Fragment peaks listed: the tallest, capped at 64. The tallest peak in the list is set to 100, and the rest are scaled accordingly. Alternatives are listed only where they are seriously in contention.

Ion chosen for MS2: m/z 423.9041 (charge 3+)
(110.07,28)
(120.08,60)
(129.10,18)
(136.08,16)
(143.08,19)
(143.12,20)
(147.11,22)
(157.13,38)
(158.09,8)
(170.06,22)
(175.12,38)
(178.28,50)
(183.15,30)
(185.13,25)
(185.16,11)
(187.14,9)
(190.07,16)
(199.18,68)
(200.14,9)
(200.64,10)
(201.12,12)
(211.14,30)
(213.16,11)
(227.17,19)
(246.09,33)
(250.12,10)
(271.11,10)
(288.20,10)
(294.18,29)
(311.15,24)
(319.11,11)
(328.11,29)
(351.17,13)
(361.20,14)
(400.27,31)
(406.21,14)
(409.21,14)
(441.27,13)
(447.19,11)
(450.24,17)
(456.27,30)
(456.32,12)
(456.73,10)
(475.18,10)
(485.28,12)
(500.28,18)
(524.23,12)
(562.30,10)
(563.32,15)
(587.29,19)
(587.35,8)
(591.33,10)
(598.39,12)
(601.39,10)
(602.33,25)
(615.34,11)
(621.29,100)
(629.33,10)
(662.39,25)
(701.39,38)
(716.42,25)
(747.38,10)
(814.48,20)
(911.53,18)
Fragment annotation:
  175.12 y1
  400.27 y3
  200.64 y3^2
  602.33 y5
  701.39 y6
  814.48 y7
  911.53 y8
  456.27 y8^2
  246.09 b2
  158.09 y1-NH3
Rank 1: MNIPLVSDPKR
Confidence: 99%
Elemental formula: C55H96N16O16S; Theoretical neutral mass: 1268.6911 Da; Mass error: -0.5 ppm; Share of listed intensity explained: 19%; Backbone bonds with an ion: 7 of 10; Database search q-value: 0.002

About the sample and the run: The sample analysed here came from Homo sapiens. Peptides were produced with trypsin as the protease. Precursors were fragmented using HCD; instrument: Orbitrap Fusion Lumos.